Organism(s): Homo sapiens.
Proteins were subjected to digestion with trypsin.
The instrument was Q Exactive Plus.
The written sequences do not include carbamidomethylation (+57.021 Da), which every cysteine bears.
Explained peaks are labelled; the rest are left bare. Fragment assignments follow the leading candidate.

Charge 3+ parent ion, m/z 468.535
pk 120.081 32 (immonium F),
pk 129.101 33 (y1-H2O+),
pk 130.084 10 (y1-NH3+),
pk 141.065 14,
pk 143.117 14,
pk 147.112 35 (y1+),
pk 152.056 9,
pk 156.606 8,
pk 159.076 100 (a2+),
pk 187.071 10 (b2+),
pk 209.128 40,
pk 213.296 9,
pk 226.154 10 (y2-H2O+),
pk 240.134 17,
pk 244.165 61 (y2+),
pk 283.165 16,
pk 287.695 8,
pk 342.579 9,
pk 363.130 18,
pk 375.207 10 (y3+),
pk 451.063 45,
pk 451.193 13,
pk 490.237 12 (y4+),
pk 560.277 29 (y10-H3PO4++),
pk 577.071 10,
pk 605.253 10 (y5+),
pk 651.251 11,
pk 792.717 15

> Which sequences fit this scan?
DAGLS(ph)FKDDMPK (prob. 99%)

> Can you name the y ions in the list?
y1, y2, y3, y4 and y5.

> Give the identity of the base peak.
m/z 159.076, ion a2+, the first 2 residues (DA), charge 1+, minus CO.

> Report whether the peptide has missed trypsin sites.
The number of missed sites is 1: after K7.